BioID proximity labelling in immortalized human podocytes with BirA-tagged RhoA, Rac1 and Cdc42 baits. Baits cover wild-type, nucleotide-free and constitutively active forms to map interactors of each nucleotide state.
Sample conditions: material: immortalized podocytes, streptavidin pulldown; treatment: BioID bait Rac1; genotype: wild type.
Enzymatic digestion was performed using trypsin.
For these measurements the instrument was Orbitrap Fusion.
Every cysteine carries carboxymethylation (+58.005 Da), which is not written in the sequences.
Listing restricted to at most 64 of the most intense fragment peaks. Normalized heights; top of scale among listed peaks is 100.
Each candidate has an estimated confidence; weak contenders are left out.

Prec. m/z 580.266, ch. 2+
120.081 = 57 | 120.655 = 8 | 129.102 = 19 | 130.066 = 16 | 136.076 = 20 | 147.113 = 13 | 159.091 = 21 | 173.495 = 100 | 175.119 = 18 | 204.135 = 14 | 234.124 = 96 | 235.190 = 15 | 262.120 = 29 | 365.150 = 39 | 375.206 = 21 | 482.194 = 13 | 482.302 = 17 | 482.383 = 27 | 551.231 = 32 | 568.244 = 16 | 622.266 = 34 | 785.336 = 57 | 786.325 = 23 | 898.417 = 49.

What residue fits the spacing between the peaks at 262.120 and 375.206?
The gap comes to 113.086. The residue that fits is leucine or isoleucine (L/I), residue mass 113.084.

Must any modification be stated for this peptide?
Negative.

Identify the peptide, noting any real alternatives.
NFLYAWCGK, confident, 99%

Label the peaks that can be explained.
120.081 = F immonium | 129.102 = y1-H2O | 136.076 = Y immonium | 147.113 = y1 | 159.091 = W immonium | 204.135 = y2 | 234.124 = a2 | 262.120 = b2 | 365.150 = y3 | 375.206 = b3 | 551.231 = y4 | 622.266 = y5 | 785.336 = y6 | 898.417 = y7

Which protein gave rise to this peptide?
ATP-dependent RNA helicase A (DHX9, Q08211), residues 6 to 14.

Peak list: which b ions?
b2 and b3.

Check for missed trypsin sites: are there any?
None were missed.

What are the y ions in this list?
y1, y2, y3, y4, y5, y6 and y7.